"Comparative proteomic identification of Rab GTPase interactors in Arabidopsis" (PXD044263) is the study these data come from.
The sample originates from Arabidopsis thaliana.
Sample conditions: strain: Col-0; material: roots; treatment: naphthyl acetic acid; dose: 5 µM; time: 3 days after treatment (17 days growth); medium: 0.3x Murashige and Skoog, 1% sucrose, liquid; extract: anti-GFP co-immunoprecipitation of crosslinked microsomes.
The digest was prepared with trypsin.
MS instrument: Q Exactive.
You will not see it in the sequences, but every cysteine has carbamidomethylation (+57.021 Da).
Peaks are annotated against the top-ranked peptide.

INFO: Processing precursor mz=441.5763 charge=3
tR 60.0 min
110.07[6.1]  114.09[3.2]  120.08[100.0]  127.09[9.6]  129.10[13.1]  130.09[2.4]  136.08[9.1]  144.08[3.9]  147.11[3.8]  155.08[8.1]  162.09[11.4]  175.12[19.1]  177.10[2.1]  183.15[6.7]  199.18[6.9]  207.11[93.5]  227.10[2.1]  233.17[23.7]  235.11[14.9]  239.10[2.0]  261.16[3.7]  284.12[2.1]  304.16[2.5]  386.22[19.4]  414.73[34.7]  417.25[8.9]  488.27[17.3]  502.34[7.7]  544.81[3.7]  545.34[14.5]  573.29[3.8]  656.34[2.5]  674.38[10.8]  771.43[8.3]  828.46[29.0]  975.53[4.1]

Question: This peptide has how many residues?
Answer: Its length is 11 residues.

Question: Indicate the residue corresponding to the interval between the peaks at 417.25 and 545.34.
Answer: Observed difference: 128.09. Matching residue: lysine (K). Residue mass: 128.09.

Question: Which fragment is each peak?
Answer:
175.12 → y1+
304.16 → y2+
417.25 → y3+
545.34 → y4+
674.38 → y5+
771.43 → y6+
386.22 → y6++
828.46 → y7+
414.73 → y7++
975.53 → y8+
488.27 → y8++
544.81 → y9++
235.11 → b2+
207.11 → a2+
127.09 → GP-CO internal
155.08 → GP internal
227.10 → PE internal
233.17 → FL-CO internal
261.16 → FL internal
284.12 → GPE internal
120.08 → Imm-F

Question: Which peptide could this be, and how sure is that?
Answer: SFLFGPEKLER (99%)